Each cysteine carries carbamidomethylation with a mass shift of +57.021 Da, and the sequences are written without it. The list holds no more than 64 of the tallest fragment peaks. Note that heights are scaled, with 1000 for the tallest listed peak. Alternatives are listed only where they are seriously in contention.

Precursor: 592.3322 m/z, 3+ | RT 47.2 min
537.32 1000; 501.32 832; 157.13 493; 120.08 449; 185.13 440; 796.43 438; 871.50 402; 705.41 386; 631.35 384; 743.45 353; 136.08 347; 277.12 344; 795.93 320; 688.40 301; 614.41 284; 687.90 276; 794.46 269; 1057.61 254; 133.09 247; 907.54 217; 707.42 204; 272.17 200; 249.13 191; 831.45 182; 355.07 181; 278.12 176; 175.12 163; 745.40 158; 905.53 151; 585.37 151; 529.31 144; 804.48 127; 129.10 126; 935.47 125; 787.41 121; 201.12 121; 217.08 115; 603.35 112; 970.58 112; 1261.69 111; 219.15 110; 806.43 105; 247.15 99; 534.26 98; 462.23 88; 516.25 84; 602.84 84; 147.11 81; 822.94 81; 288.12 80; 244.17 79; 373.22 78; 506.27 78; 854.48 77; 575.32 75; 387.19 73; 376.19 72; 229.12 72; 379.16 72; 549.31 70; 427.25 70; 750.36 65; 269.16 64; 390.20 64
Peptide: LATDLGFSVQELPTRK
Confidence in the match: 99%
Modifications: none | Matched intensity: 55% | Measured neutral mass: 1773.975 Da | Residues the ladder does not order: P13-R15
Explained peaks: 501.32 y4; 157.13 a2; 120.08 Imm-F; 185.13 b2; 796.43 y14 2+ isotope; 871.50 y7; 631.35 y11 2+; 743.45 y6; 795.93 y14 2+; 688.40 y12 2+ isotope; 614.41 y5; 687.90 y12 2+; 1057.61 y9; 831.45 y15 2+; 745.40 y13 2+; 529.31 y9 2+; 129.10 y1-H2O; 787.41 b8-H2O; 201.12 int(DL-CO); 217.08 int(TD); 970.58 y8; 1261.69 y11; 806.43 b15-NH3 2+; 462.23 int(FSVQ); 602.84 y10 2+; 147.11 y1; 822.94 y15-NH3 2+; 288.12 int(ATD); 854.48 y7-NH3; 229.12 int(DL); 427.25 y7-H2O 2+

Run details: Biological source: Homo sapiens. Fragmentation was carried out by HCD.